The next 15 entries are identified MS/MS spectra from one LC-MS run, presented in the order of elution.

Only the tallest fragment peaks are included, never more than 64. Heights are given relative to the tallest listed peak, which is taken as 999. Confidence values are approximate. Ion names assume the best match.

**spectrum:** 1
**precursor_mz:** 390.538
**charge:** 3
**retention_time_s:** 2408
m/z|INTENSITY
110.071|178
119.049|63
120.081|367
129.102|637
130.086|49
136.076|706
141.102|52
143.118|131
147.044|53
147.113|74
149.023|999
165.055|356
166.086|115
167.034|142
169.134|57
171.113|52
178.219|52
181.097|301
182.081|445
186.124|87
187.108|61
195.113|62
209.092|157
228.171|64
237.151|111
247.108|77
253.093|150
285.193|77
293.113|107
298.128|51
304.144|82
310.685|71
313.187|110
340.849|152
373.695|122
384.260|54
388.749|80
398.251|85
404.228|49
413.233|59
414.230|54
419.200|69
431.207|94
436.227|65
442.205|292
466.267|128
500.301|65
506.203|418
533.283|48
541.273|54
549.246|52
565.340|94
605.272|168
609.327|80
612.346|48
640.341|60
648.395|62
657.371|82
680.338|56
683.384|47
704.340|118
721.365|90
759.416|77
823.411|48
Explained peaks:
m/z 182.081: y1
m/z 466.267: y4
m/z 565.340: y5
m/z 304.144: b2
m/z 506.203: b4
m/z 605.272: b5
m/z 704.340: b6
m/z 442.205: b4-64
m/z 541.273: b5-64
m/z 640.341: b6-64
m/z 436.227: b8-18(2+)
m/z 285.193: internal VKG
m/z 384.260: internal VVKG
m/z 136.076: imm Y
Candidate: RM[+15.9949]SDVVKGVY (almost certain, 99%)

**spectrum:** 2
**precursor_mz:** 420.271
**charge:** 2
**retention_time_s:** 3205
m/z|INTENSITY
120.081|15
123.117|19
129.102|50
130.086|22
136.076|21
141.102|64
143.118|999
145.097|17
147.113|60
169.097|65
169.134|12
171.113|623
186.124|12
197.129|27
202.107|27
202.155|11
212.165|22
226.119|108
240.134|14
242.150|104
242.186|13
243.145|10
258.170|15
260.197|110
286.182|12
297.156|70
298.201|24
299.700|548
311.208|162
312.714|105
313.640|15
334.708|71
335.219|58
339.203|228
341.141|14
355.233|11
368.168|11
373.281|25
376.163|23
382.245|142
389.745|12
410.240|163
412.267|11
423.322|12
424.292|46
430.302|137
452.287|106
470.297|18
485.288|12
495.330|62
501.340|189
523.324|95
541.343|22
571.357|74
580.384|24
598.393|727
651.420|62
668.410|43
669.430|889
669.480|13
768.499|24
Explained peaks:
m/z 147.113: y1
m/z 260.197: y2
m/z 373.281: y3
m/z 430.302: y4
m/z 501.340: y5
m/z 598.393: y6
m/z 299.700: y6(2+)
m/z 669.430: y7
m/z 335.219: y7(2+)
m/z 768.499: y8
m/z 171.113: b2
m/z 242.150: b3
m/z 339.203: b4
m/z 410.240: b5
m/z 129.102: y1-18
m/z 130.086: y1-17
m/z 242.186: y2-18
m/z 143.118: a2
m/z 311.208: a4
m/z 382.245: a5
m/z 141.102: internal AP-28
m/z 169.097: internal AP
m/z 226.119: internal PAG
m/z 240.134: internal APA
m/z 297.156: internal APAG
m/z 355.233: internal AGIL
m/z 452.287: internal PAGIL
Candidate: AVAPAGILK (almost certain, 99%)

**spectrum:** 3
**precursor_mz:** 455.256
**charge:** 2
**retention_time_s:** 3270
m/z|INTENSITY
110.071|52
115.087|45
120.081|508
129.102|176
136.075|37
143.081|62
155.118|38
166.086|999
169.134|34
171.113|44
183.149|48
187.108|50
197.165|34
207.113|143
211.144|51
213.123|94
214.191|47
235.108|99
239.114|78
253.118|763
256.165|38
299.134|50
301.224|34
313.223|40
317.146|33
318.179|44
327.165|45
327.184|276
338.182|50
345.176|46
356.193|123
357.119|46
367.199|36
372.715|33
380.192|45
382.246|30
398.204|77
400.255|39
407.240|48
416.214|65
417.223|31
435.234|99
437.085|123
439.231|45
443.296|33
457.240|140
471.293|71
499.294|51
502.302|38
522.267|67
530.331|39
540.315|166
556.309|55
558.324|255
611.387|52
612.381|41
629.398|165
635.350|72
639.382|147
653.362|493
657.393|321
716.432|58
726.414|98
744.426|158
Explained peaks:
m/z 166.086: y1
m/z 253.118: y2
m/z 313.223: b3
m/z 400.255: b4
m/z 471.293: b5
m/z 558.324: b6
m/z 657.393: b7
m/z 744.426: b8
m/z 372.715: b8(2+)
m/z 235.108: y2-18
m/z 382.246: b4-18
m/z 540.315: b6-18
m/z 639.382: b7-18
m/z 726.414: b8-18
m/z 214.191: a2
m/z 443.296: a5
m/z 530.331: a6
m/z 629.398: a7
m/z 716.432: a8
m/z 187.108: internal SV
m/z 317.146: internal ASAS
m/z 345.176: internal SASV
m/z 120.081: imm F
Candidate: KIASASVSF (almost certain, 99%)

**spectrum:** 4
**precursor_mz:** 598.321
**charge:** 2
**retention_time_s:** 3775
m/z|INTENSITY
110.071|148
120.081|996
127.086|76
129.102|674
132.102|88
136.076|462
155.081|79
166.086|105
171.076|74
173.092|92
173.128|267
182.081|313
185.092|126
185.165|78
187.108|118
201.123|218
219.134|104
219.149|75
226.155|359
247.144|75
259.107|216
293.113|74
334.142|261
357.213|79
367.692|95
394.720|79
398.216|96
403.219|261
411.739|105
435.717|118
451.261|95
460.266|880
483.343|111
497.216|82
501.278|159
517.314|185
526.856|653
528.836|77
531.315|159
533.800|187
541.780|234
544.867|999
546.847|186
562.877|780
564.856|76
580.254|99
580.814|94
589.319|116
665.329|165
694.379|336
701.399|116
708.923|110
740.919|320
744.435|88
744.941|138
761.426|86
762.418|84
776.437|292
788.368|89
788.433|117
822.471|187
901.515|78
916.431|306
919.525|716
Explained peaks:
m/z 132.102: y1
m/z 219.134: y2
m/z 403.219: y4
m/z 531.315: y5
m/z 694.379: y6
m/z 822.471: y7
m/z 411.739: y7(2+)
m/z 919.525: y8
m/z 460.266: y8(2+)
m/z 533.800: y9(2+)
m/z 665.329: b5
m/z 201.123: y2-18
m/z 901.515: y8-18
m/z 451.261: y8-18(2+)
m/z 259.107: b2-18
m/z 589.319: precursor-18(2+)
m/z 517.314: internal PKYK
m/z 701.399: internal PKYKPS
m/z 120.081: imm F
m/z 136.076: imm Y
Candidate: [+42.0106]-SFPKYKPSSL (almost certain, 99%)

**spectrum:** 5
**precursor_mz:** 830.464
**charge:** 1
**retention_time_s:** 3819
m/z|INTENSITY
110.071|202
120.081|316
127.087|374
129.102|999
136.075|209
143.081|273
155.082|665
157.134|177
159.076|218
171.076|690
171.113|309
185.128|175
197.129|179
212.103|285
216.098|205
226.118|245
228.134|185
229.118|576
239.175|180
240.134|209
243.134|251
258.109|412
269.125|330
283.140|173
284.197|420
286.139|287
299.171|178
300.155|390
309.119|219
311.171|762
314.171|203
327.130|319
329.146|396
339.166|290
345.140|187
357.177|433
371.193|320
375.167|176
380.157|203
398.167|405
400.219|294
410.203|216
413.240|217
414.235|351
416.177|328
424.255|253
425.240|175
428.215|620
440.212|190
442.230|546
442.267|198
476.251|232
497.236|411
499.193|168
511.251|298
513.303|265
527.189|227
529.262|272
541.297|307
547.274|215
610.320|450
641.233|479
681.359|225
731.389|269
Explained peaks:
m/z 547.274: y6
m/z 731.389: y8
m/z 171.113: b2
m/z 284.197: b3
m/z 413.240: b4
m/z 541.297: b6
m/z 185.128: y2-18
m/z 400.219: y5-18
m/z 529.262: y6-18
m/z 610.320: b7-18
m/z 681.359: b8-18
m/z 513.303: a6
Candidate: VAIEGASAL (highly likely, 90%)

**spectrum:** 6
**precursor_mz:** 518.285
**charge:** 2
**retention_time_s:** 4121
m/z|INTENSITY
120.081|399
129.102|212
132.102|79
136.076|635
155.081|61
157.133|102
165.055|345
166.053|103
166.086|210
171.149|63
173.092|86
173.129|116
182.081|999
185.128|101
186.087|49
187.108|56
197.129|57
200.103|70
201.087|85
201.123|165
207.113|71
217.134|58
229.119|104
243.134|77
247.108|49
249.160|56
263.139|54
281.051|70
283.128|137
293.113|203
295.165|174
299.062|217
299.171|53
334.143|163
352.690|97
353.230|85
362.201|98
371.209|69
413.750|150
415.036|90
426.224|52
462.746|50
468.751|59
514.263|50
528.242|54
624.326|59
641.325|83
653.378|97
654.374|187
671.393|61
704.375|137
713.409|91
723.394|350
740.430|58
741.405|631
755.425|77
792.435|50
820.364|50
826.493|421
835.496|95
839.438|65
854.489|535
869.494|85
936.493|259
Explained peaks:
m/z 182.081: y1
m/z 295.165: y2
m/z 839.438: y7
m/z 936.493: y8
m/z 468.751: y8(2+)
m/z 197.129: b2
m/z 353.230: b3
m/z 654.374: b6
m/z 741.405: b7
m/z 371.209: b7(2+)
m/z 854.489: b8
m/z 217.134: b4-17(2+)
m/z 723.394: b7-18
m/z 362.201: b7-18(2+)
m/z 713.409: a7
m/z 826.493: a8
m/z 155.081: internal PG
m/z 173.129: internal SL-28
m/z 201.123: internal SL
m/z 120.081: imm F
m/z 136.076: imm Y
Candidate: VPRPGFSLY (almost certain, 99%)

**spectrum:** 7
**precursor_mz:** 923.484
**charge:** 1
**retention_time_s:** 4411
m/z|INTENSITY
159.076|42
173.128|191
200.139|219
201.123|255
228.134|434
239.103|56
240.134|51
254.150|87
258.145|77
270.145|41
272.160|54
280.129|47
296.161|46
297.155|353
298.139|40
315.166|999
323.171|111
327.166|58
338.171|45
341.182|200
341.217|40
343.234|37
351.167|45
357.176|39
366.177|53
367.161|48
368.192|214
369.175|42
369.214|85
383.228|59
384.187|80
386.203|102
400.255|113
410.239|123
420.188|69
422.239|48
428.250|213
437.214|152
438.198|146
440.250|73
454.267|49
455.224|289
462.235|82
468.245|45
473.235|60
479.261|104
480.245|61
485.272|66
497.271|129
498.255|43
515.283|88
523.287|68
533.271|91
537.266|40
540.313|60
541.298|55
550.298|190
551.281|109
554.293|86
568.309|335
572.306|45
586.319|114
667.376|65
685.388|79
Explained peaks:
m/z 239.103: y2
m/z 338.171: y3
m/z 201.123: b2
m/z 315.166: b3
m/z 428.250: b4
m/z 515.283: b5
m/z 586.319: b6
m/z 685.388: b7
m/z 410.239: b4-18
m/z 497.271: b5-18
m/z 498.255: b5-17
m/z 568.309: b6-18
m/z 667.376: b7-18
m/z 173.128: a2
m/z 400.255: a4
m/z 228.134: internal AVG
m/z 240.134: internal SAV-18
m/z 254.150: internal LSA-18
m/z 258.145: internal SAV
m/z 272.160: internal LSA
m/z 341.217: internal INL
m/z 386.203: internal NLSA
Candidate: SINLSAVGY (almost certain, 99%)

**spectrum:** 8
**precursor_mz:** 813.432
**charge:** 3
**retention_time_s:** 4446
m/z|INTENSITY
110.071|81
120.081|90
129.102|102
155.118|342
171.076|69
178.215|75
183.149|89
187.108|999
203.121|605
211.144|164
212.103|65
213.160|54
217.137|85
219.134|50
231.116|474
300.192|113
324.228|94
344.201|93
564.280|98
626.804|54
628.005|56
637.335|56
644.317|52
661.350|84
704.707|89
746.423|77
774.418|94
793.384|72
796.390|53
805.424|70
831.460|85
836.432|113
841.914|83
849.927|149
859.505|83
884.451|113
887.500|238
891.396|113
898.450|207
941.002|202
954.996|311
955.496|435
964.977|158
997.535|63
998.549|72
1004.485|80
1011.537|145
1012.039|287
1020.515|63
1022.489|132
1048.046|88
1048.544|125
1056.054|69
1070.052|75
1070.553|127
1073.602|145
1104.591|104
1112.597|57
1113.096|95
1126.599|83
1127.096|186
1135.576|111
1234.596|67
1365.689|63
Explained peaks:
m/z 187.108: y2
m/z 300.192: y3
m/z 1073.602: y10
m/z 1048.046: y19(2+)
m/z 1104.591: y20(2+)
m/z 231.116: b2
m/z 344.201: b3
m/z 626.804: b11(2+)
m/z 1365.689: b12
m/z 964.977: b17(2+)
m/z 1070.052: b19(2+)
m/z 1126.599: b20(2+)
m/z 1234.596: b11-18
m/z 203.121: a2
m/z 183.149: internal LP-28
m/z 211.144: internal LP
m/z 324.228: internal PII
m/z 564.280: internal PTLDH
m/z 110.071: imm H
m/z 1048.544: y19(2+) isotope
m/z 1070.553: b19(2+) isotope
m/z 1127.096: b20(2+) isotope
Candidate: VMIGENVDEKHLPTLDHPIIPA (highly likely, 90%)

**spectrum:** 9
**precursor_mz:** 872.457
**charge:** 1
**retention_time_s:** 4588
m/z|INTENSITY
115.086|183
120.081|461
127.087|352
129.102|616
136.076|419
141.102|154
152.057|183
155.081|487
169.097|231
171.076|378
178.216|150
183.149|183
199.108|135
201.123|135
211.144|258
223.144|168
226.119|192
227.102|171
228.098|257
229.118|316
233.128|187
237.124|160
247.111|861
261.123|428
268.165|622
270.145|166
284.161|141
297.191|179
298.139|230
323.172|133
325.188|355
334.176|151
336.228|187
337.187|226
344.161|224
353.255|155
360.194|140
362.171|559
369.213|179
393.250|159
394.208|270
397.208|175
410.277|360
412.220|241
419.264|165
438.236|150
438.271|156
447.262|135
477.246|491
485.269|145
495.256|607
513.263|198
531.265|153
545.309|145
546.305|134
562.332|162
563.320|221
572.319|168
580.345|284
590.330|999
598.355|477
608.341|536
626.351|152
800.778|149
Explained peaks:
m/z 247.111: y2
m/z 360.194: y3
m/z 155.081: b2
m/z 268.165: b3
m/z 325.188: b4
m/z 412.220: b5
m/z 513.263: b6
m/z 626.351: b7
m/z 394.208: b5-18
m/z 495.256: b6-18
m/z 608.341: b7-18
m/z 127.087: a2
m/z 297.191: a4
m/z 485.269: a6
m/z 598.355: a7
Candidate: GPLGSTIPM (almost certain, 99%)

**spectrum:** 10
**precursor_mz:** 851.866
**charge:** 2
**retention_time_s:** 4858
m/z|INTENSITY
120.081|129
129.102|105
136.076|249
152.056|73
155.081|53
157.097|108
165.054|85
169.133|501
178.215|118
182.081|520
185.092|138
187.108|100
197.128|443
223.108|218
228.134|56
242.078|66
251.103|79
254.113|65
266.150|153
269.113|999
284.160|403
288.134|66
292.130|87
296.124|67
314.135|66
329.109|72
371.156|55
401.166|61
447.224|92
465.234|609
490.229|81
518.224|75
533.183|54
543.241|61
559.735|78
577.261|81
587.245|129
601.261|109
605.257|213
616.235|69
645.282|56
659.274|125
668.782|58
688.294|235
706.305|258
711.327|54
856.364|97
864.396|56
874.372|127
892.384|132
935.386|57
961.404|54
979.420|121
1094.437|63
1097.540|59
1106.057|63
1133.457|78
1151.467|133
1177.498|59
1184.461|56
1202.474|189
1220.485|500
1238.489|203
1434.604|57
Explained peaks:
m/z 182.081: y1
m/z 269.113: y2
m/z 465.234: y4
m/z 185.092: b2
m/z 401.166: b4
m/z 605.257: b6
m/z 706.305: b7
m/z 892.384: b8
m/z 979.420: b9
m/z 1094.437: b10
m/z 1151.467: b11
m/z 1238.489: b12
m/z 1434.604: b14
m/z 251.103: y2-18
m/z 447.224: y4-18
m/z 254.113: b3-18
m/z 587.245: b6-18
m/z 688.294: b7-18
m/z 874.372: b8-18
m/z 961.404: b9-18
m/z 1133.457: b11-18
m/z 1220.485: b12-18
m/z 157.097: a2
m/z 577.261: a6
m/z 169.133: internal PV-28
m/z 187.108: internal VS
m/z 197.128: internal PV
m/z 266.150: internal SPV-18
m/z 284.160: internal SPV
m/z 288.134: internal TW
m/z 296.124: internal PSE-18
m/z 314.135: internal PSE
m/z 371.156: internal PSEG
m/z 518.224: internal PSEGF
m/z 120.081: imm F
m/z 136.076: imm Y
Candidate: SPSEGFTWSDGSPVSY (almost certain, 99%)

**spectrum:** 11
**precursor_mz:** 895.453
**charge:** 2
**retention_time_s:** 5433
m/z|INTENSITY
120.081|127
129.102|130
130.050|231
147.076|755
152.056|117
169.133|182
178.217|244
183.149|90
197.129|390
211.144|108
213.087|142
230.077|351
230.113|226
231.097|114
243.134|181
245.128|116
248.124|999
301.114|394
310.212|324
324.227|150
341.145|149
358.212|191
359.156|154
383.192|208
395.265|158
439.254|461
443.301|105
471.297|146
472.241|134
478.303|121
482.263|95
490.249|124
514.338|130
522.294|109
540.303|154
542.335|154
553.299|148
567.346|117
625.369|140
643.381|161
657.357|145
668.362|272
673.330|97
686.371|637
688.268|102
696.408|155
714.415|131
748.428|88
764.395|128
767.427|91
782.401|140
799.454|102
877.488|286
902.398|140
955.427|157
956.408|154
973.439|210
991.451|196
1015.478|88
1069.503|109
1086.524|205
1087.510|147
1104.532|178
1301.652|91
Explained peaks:
m/z 147.076: y1
m/z 248.124: y2
m/z 490.249: y4
m/z 686.371: y6
m/z 799.454: y7
m/z 230.077: b2
m/z 301.114: b3
m/z 991.451: b11
m/z 1104.532: b12
m/z 130.050: y1-17
m/z 230.113: y2-18
m/z 231.097: y2-17
m/z 359.156: y3-18
m/z 472.241: y4-18
m/z 668.362: y6-18
m/z 688.268: b8-18
m/z 902.398: b10-18
m/z 973.439: b11-18
m/z 1086.524: b12-18
m/z 1087.510: b12-17
m/z 169.133: internal PV-28
m/z 183.149: internal LP-28
m/z 197.129: internal PV
m/z 211.144: internal LP
m/z 243.134: internal IE
m/z 310.212: internal LPV
m/z 439.254: internal PVIE
m/z 540.303: internal PVIET
m/z 120.081: imm F
Candidate: NDAFGGGSLTALPVIETQ (highly likely, 90%)

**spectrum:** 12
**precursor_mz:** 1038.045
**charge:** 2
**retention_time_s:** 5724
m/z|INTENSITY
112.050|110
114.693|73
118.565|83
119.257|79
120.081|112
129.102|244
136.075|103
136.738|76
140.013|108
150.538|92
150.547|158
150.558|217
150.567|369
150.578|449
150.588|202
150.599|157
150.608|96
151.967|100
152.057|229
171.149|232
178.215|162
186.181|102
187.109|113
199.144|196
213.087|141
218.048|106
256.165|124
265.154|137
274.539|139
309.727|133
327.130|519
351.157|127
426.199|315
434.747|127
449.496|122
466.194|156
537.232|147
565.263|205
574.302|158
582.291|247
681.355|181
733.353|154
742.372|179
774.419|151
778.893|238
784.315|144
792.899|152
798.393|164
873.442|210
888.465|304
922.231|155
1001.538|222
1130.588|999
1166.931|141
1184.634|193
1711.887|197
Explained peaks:
m/z 265.154: y2
m/z 574.302: b6
m/z 774.419: b8
m/z 888.465: b9
m/z 1001.538: b10
m/z 1130.588: b11
m/z 1711.887: b17
m/z 798.393: b16-17(2+)
m/z 256.165: internal VGV
m/z 327.130: internal PDN
m/z 426.199: internal PDNV
m/z 582.291: internal PDNVGV
m/z 120.081: imm F
Candidate: SGLKGMSLNLEPDNVGVVVF (highly likely, 90%)

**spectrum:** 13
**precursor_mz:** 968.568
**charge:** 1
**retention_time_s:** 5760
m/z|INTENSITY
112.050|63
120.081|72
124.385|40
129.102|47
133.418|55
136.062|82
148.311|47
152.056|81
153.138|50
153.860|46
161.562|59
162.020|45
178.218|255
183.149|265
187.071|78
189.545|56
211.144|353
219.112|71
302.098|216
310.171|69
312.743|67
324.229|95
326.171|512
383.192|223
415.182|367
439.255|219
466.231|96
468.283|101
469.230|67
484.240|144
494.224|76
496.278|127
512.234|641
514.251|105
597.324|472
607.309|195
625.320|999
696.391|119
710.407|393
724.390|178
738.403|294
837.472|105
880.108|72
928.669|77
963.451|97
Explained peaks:
m/z 211.144: b2
m/z 324.229: b3
m/z 439.255: b4
m/z 496.278: b5
m/z 625.320: b6
m/z 738.403: b7
m/z 837.472: b8
m/z 607.309: b6-18
m/z 183.149: a2
m/z 468.283: a5
m/z 597.324: a6
m/z 710.407: a7
m/z 302.098: internal DGE
m/z 326.171: internal PLD
m/z 383.192: internal PLDG
m/z 415.182: internal LDGE
m/z 512.234: internal PLDGE
Candidate: LPLDGELVL (almost certain, 98%)

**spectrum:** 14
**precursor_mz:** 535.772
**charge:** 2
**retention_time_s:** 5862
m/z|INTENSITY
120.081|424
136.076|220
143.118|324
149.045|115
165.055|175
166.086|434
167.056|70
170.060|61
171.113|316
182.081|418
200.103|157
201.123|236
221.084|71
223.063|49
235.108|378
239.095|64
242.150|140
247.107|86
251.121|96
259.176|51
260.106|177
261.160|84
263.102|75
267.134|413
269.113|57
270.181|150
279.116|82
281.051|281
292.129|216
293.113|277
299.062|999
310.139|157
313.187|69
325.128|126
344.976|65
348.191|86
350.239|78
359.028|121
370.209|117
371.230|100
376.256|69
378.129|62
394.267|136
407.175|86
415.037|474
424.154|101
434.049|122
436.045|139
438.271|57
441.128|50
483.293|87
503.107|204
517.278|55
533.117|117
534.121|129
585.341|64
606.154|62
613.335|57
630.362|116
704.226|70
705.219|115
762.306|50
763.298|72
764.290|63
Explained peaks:
m/z 182.081: y1
m/z 310.139: y2
m/z 171.113: b2
m/z 242.150: b3
m/z 370.209: b4
m/z 483.293: b5
m/z 630.362: b6
m/z 292.129: y2-18
m/z 293.113: y2-17
m/z 424.154: y3-17
m/z 613.335: b6-17
m/z 143.118: a2
m/z 313.187: internal LAQ
m/z 407.175: internal FMQ
m/z 120.081: imm F
m/z 136.076: imm Y
Candidate: GLAQIFMQY (almost certain, 99%)

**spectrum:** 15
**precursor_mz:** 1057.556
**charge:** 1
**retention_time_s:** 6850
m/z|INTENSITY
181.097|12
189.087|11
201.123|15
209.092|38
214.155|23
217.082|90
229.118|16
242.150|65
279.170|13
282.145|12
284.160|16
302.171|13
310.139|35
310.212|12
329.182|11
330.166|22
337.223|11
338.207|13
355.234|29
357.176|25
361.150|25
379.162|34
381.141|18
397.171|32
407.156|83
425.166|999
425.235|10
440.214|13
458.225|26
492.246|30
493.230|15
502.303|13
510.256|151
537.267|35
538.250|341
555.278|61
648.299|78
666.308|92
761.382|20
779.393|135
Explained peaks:
m/z 279.170: y2
m/z 209.092: b2
m/z 310.139: b3
m/z 425.166: b4
m/z 538.250: b5
m/z 666.308: b6
m/z 779.393: b7
m/z 502.303: y4-18
m/z 407.156: b4-18
m/z 648.299: b6-18
m/z 761.382: b7-18
m/z 181.097: a2
m/z 282.145: a3
m/z 397.171: a4
m/z 510.256: a5
m/z 189.087: internal TD-28
m/z 201.123: internal DL-28
m/z 214.155: internal LQ-28
m/z 217.082: internal TD
m/z 229.118: internal DL
m/z 242.150: internal LQ
m/z 330.166: internal TDL
m/z 355.234: internal LQL
m/z 357.176: internal DLQ
m/z 458.225: internal TDLQ
m/z 555.278: internal PTDLQ
Candidate: [-17.0265]-QPTDLQLLF (almost certain, 99%)

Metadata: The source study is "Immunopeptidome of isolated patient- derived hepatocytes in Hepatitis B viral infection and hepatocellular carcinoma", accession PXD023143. Organism(s): Homo sapiens. Sample conditions: extract: HLA-I bound peptides (immunoprecipitation). The spectra come from peptides that were not subjected to protease digestion. The peptide ions were fragmented by HCD; the mass spectrometer was Orbitrap Fusion Lumos.